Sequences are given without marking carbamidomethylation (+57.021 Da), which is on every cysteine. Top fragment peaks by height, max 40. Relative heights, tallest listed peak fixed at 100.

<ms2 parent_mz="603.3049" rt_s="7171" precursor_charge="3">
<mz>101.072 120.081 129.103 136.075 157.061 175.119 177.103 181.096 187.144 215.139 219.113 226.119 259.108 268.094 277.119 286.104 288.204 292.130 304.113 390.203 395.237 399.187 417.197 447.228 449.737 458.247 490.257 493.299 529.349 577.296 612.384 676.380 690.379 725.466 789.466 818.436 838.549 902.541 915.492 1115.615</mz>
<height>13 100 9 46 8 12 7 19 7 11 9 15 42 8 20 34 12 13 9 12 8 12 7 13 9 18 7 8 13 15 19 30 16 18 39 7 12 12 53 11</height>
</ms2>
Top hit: (+42.01)-SFLGFGGGQPQLSSQQK, probability 0.99
PTMs: acetylation on the N-terminus
Elemental formula: C80H122N22O26
Intensity explained: 48%
Order not shown by the fragments: S1-F2, F5-Q9, S14-K17
Marked peaks: 120.081 (imm(F)), 915.492 (y8), 259.108 (b2-H2O), 277.119 (b2), 458.247 (y8 2+), 690.379 (y6), 577.296 (y5), 226.119 (internal QP), 101.072 (imm(Q)), 447.228 (b4), 390.203 (b3), 449.737 (y8-NH3 2+), 129.103 (y1-H2O), 490.257 (y4), 818.436 (y7)

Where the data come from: For digestion, trypsin was used. Fragmentation technique: HCD.